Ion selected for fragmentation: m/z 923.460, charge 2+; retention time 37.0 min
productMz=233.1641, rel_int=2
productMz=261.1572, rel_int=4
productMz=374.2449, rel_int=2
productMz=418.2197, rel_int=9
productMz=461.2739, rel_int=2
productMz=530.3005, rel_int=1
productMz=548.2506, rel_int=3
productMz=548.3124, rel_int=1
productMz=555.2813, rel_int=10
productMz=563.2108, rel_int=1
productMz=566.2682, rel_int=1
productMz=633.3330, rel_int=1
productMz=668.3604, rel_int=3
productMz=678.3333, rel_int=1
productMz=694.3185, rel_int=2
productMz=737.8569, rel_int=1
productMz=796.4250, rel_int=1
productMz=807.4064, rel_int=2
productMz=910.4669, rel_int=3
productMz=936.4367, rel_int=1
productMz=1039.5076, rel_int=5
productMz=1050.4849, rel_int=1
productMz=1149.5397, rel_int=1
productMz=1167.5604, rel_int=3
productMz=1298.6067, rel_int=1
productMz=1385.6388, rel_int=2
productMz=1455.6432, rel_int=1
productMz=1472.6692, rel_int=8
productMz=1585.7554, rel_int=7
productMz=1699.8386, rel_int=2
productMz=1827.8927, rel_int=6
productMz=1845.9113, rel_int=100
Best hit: FLISSMQENQLHGWR (prob. 0.99)
Molecular formula: C82H124N24O23S
Calculated monoisotopic mass: 1844.8992 Da
Matched intensity: 91%
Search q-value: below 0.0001
Protein's organism: Caulobacter vibrioides
Residues whose order the peaks leave open: F1-L2, G13-R15
Fragment annotation:
ion	m/z
y3	418.2197
y4	555.2813
y5	668.3604
y6	796.4250
y7	910.4669
y8	1039.5076
y9	1167.5604
y10	1298.6067
y11	1385.6388
y12	1472.6692
y13	1585.7554
b2	261.1572
b3	374.2449
b4	461.2739
b5	548.3124
b7	807.4064
b8	936.4367
b9	1050.4849
y9-H2O	1149.5397
y12-NH3	1455.6432
b5-H2O	530.3005
a2	233.1641
p	1845.9113

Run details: The analysed material came from Caulobacter vibrioides NA1000. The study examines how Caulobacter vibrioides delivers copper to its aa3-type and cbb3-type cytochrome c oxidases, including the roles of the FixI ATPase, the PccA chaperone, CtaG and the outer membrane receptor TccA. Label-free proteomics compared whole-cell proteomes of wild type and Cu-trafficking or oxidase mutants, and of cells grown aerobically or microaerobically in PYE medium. Proteins were cut into peptides with trypsin. Spectra were acquired on timsTOF Pro.